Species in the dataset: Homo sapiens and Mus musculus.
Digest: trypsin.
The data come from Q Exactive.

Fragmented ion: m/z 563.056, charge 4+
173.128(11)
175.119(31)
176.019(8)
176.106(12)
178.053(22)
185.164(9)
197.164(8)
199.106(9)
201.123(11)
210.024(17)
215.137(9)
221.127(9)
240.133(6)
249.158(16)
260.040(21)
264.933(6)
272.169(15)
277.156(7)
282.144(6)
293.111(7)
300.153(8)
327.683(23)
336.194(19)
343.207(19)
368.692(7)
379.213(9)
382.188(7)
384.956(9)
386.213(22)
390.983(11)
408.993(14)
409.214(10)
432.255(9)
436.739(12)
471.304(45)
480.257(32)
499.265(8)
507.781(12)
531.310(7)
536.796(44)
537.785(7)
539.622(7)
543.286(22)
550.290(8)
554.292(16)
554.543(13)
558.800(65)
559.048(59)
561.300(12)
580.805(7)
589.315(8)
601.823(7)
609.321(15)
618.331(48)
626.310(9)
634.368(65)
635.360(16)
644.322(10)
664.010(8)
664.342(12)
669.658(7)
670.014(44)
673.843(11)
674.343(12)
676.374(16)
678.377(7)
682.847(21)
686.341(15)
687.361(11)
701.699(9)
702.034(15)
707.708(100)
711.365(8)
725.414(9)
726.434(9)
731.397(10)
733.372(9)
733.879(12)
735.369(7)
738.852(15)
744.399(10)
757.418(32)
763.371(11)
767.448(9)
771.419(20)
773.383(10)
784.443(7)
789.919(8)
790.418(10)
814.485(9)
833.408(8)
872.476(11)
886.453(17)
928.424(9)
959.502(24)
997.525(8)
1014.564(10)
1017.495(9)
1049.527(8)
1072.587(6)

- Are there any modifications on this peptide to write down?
  No, nothing to report.

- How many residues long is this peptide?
  It has 19 residues.

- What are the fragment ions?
  y18³⁺ 707.708
y5 634.368
precursor-NH3⁴⁺ 558.800
precursor-NH3⁴⁺ M+1 559.048
y10²⁺ 618.331
y4 471.304
y9²⁺ 536.796
y17³⁺ 670.014
y8²⁺ 480.257
y1 175.119
y8 959.502
b6-NH3²⁺ 327.683
y6²⁺ 386.213
y11²⁺ 682.847
y6 771.419
b6²⁺ 336.194
y3 343.207
int(YL-CO) 249.158
y10-H2O²⁺ 609.321
y2 272.169
b9²⁺ 507.781
y7²⁺ 436.739
y12²⁺ M+1 733.879
y11-NH3²⁺ 674.343
y7 872.476
int(LS-CO) 173.128
int(LS) 201.123
y11-H2O²⁺ 673.843
y13²⁺ M+1 790.418
b9 1014.564
y12²⁺ 733.372
int(LT) 215.137
b7-NH3 767.448
b9-NH3 997.525
b10²⁺ 589.315
int(ADL) 300.153
b9-NH3²⁺ 499.265
y13²⁺ 789.919
b10-NH3²⁺ 580.805
int(YL) 277.156
int(EY) 293.111
y9 1072.587

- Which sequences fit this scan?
  KLSRADLTEYLSTHYKAPR
Certainty: 0.99